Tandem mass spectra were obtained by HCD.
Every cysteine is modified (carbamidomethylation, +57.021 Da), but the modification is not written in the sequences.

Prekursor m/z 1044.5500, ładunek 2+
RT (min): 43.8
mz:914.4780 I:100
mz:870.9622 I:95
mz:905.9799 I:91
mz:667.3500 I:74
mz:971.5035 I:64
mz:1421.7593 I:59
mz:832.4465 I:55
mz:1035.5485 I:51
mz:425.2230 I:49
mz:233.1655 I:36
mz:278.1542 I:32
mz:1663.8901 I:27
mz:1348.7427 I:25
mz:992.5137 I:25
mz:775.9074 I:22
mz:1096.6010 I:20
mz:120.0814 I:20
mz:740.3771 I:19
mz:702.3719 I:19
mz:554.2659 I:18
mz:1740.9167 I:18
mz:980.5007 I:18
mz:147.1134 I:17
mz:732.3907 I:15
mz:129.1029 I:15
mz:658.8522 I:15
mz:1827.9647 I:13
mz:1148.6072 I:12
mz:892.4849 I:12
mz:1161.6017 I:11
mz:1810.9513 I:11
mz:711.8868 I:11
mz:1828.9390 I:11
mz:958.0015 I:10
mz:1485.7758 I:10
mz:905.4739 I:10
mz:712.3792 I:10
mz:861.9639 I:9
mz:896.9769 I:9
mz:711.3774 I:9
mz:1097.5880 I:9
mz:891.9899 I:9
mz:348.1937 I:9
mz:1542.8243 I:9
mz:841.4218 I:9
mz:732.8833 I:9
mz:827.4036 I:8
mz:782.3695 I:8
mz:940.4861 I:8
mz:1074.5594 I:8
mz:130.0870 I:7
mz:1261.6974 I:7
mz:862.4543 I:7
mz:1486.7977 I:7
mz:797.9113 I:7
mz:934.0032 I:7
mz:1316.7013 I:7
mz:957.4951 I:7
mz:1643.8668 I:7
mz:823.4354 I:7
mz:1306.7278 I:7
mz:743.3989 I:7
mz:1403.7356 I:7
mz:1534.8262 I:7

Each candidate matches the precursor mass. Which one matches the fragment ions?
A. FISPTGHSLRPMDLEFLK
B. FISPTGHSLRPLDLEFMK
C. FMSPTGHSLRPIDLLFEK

B, which is FISPTGHSLRPLDLEFMK. Totals of matched b and y ions: 21 for A, 32 for B and 3 for C.

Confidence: confident, 99%
Fragment assignments: imm F 120.0814, y_1-H2O 129.1029, y_1-NH3 130.0870, y_1 147.1134, a_2 233.1655, y_2 278.1542, b_3 348.1937, y_3 425.2230, y_4 554.2659, y_5 667.3500, b_13-H2O++ 702.3719, b_13++ 711.3774, a_7 712.3792, b_7 740.3771, y_12++ 743.3989, y_6 782.3695, b_15-H2O++ 823.4354, b_8 827.4036, b_15++ 832.4465, y_15-H2O++ 861.9639, y_15-NH3++ 862.4543, y_15++ 870.9622, b_16-H2O++ 896.9769, y_16-H2O++ 905.4739, b_16++ 905.9799, y_16++ 914.4780, b_9 940.4861, b_17++ 971.5035, y_8 992.5137, precursor-H2O++ 1035.5485, b_10 1096.6010, y_9 1148.6072, y_10 1261.6974, b_12 1306.7278, y_11 1348.7427, b_13-H2O 1403.7356, b_13 1421.7593, y_12 1485.7758, b_14 1534.8262, y_13 1542.8243, y_14 1643.8668, b_15 1663.8901, y_15 1740.9167, b_16 1810.9513, y_16 1827.9647